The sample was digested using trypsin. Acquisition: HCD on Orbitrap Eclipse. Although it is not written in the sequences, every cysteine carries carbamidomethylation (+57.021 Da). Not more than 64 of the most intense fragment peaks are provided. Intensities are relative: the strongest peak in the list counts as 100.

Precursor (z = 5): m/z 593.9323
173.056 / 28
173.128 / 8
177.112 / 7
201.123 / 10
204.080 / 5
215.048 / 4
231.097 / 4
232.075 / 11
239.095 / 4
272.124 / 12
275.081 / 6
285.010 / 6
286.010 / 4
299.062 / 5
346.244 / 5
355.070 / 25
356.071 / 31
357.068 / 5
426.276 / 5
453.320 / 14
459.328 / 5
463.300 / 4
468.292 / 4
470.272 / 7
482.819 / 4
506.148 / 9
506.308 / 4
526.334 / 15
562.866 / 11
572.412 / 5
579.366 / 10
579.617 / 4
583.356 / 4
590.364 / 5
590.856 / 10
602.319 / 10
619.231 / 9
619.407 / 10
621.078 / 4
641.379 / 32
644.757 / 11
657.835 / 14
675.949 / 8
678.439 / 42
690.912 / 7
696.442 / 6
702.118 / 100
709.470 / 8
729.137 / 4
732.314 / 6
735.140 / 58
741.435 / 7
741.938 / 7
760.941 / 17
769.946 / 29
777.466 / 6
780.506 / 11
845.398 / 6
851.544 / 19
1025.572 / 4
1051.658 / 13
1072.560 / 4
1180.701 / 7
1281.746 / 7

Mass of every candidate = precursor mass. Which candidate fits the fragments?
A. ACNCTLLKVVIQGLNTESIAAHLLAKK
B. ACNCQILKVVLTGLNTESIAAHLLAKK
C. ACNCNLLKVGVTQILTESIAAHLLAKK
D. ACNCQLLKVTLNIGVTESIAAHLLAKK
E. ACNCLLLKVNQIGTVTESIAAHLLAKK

Option: E; peptide: ACNCLLLKVNQIGTVTESIAAHLLAKK. b and y ions matched in the spectrum: 16 for A, 16 for B, 16 for C, 17 for D and 24 for E.

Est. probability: 0.99
Interpreted peaks:
641.379	y(12)++
769.946	y(15)++
851.544	y(8)
760.941	y(15)-H2O++
526.334	y(10)++
657.835	b(11)++
1051.658	y(10)
780.506	y(7)
232.075	b(2)
590.856	y(11)++
619.231	b(5)
506.148	b(4)
709.470	y(6)
1281.746	y(12)
741.938	y(14)++ isotope
741.435	y(14)++
690.912	y(13)++
1180.701	y(11)
470.272	internal KVNQ
732.314	b(6)
845.398	b(7)
572.412	y(5)
459.328	y(4)
204.080	a(2)
346.244	y(3)
426.276	y(8)++
1072.560	b(9)
482.819	y(9)++